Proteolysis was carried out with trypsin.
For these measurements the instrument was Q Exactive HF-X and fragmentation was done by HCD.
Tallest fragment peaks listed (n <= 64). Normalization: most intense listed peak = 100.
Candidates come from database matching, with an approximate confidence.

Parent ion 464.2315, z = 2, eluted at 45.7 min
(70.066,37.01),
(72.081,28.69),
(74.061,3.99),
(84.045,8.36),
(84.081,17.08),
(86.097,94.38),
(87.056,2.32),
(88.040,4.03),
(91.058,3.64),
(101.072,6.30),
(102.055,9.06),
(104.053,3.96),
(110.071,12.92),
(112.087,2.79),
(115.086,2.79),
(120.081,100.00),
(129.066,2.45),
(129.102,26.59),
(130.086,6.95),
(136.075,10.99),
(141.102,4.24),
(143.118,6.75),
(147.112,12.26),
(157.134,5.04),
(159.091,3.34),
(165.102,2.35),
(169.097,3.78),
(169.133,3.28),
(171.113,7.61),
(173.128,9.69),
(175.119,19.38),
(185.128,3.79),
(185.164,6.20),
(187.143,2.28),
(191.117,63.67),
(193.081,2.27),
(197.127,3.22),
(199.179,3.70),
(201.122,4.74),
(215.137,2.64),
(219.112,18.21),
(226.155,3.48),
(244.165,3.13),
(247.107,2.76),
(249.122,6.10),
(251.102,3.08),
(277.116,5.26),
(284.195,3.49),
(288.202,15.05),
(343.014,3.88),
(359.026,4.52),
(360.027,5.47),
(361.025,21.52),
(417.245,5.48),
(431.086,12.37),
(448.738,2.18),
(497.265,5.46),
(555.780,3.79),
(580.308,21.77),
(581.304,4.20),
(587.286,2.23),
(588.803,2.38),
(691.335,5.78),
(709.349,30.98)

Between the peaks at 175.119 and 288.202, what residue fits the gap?
They sit 113.083 apart, and that matches leucine or isoleucine (L/I) (residue mass 113.084).

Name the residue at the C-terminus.
Arginine [R].

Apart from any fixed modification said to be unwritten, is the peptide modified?
No, none to report.

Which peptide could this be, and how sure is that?
AFEYEIR (confidence 0.99)

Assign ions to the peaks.
imm F 120.08, imm L/I 86.10, a_2 191.12, y_5 709.35, y_4 580.31, y_1 175.12, b_2 219.11, y_2 288.20, imm Y 136.08, imm E 102.06, imm E-H2O 84.05, internal-FE-CO 249.12, y_5-H2O 691.34, y_3 417.25, internal-FE 277.12, imm R-NH3 112.09

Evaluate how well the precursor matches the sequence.
Calc. m/z 464.2322, error -1.4 ppm.

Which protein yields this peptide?
Mitotic checkpoint serine/threonine-protein kinase BUB1 beta (BUB1B, O60566), residues 61 to 67.

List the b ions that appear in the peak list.
b2.